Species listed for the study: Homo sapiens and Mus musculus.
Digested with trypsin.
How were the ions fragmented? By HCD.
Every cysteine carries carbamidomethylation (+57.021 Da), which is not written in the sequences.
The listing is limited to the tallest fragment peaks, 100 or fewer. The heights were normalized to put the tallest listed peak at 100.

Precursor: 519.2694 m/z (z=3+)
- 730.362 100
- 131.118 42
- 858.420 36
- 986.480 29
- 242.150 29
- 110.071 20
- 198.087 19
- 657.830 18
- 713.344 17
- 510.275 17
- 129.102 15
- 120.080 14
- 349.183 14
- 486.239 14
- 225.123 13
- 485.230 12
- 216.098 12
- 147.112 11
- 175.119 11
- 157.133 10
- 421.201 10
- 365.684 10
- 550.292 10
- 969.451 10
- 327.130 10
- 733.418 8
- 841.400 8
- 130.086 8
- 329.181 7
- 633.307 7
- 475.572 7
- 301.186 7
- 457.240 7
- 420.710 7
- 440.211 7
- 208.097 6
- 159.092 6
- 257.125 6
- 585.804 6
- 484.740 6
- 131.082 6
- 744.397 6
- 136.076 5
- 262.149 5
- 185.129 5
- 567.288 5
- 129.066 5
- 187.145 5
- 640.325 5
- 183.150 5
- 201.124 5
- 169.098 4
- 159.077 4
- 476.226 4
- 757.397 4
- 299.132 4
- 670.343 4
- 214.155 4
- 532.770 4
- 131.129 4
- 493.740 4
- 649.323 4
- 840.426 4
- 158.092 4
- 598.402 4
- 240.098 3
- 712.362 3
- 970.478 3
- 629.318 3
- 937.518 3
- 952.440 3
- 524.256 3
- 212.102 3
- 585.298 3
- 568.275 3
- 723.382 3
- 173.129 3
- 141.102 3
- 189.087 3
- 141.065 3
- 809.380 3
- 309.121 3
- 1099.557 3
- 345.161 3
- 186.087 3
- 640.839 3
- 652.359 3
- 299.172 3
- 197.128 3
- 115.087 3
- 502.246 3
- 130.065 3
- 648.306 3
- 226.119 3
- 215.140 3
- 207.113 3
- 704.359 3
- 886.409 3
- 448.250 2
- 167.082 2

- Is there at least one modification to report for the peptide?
  Nope.

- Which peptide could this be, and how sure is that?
  LQGSALQQPFHSSR, probability 0.99

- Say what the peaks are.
  110.071 -> imm H; 120.080 -> imm F; 131.082 -> internal SA-CO; 141.065 -> internal SA-H2O; 157.133 -> internal AL-CO; 158.092 -> y1-NH3+; 159.077 -> internal SA; 175.119 -> y1+; 185.129 -> internal AL; 186.087 -> internal QG; 198.087 -> internal GSA-H2O; 214.155 -> a2+; 216.098 -> internal GSA; 225.123 -> b2-NH3+; 226.119 -> internal QP; 242.150 -> b2+; 257.125 -> internal QQ; 262.149 -> y2+; 299.172 -> b3+; 329.181 -> internal GSAL; 349.183 -> y3+; 365.684 -> y6++; 420.710 -> y7-H2O++; 421.201 -> y7-NH3++; 440.211 -> b5-NH3+; 457.240 -> b5+; 484.740 -> y8-H2O++; 485.230 -> y8-NH3++; 486.239 -> y4+; 493.740 -> y8++; 550.292 -> y9++; 585.804 -> y10++; 629.318 -> y11++; 633.307 -> y5+; 649.323 -> y12-NH3++; 657.830 -> y12++; 713.344 -> y6-NH3+; 730.362 -> y6+; 841.400 -> y7-NH3+; 858.420 -> y7+; 969.451 -> y8-NH3+; 986.480 -> y8+; 1099.557 -> y9+

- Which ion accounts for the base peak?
  You are looking at y6+ at m/z 730.362, which corresponds to the last 6 residues (PFHSSR), charge 1+.

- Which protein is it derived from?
  Coiled-coil domain-containing protein 22 (Ccdc22, Q9JIG7, Mus musculus), residues 155 to 168.

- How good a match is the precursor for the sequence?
  Theoretical m/z = 519.2707, thus error = -2.5 ppm.

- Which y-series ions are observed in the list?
  y1, y2, y3, y4, y5, y6, y7, y8, y9, y10, y11 and y12.